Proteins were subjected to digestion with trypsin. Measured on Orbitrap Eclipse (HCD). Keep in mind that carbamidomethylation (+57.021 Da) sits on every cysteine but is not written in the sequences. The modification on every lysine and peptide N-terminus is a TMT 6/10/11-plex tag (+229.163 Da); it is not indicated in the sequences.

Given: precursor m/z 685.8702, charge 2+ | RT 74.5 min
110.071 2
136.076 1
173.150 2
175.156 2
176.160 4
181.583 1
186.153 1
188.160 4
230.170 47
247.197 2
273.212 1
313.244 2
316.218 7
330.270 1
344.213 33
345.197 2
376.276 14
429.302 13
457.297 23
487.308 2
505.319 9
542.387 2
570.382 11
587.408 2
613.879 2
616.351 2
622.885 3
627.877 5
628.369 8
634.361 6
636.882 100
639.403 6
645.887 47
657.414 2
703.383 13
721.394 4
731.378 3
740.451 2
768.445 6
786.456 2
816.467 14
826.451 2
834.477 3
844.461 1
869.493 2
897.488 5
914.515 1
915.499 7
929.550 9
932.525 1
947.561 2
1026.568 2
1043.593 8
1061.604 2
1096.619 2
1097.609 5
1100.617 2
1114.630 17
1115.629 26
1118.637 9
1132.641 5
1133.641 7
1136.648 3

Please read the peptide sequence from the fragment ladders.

Precursor record: m/z 685.8702 | charge 2+ | neutral mass 1369.726 Da.

Stepping through the y ions from the C-terminus, beginning from water plus a proton (19.018):
y1 376.276: +357.258 = K(+229.16)
y2 505.319: +129.043 = E
y3 634.361: +129.042 = E
Mass difference, last y ion to MH+: 736.37 = a gap, left open

b series read N-terminus first; origin at a proton (1.007):
b1 344.213: +343.206 = N with the terminal +229.16
b2 457.297: +113.084 = L/I
b3 570.382: +113.085 = L/I

From b 570.382, y 634.361 and the neutral mass: 167.00 = S(+79.97)

Match: NLLS(ph)EEK, calculated mass 1369.726 Da. Caveat: nothing in these steps tells L from I.

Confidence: confident, 99%
Marked peaks:
ion	m/z
y1	376.276
y2	505.319
y3	634.361
b1	344.213
b2	457.297
b3	570.382
y2-18	487.308
y3-18	616.351
y4-98	703.383
y5-98	816.467
y6-98	929.550
b4-98	639.403
b5-98	768.445
b6-98	897.488
a1	316.218
a2	429.302
a3	542.387
precursor-98^2	636.882
tag ion	230.170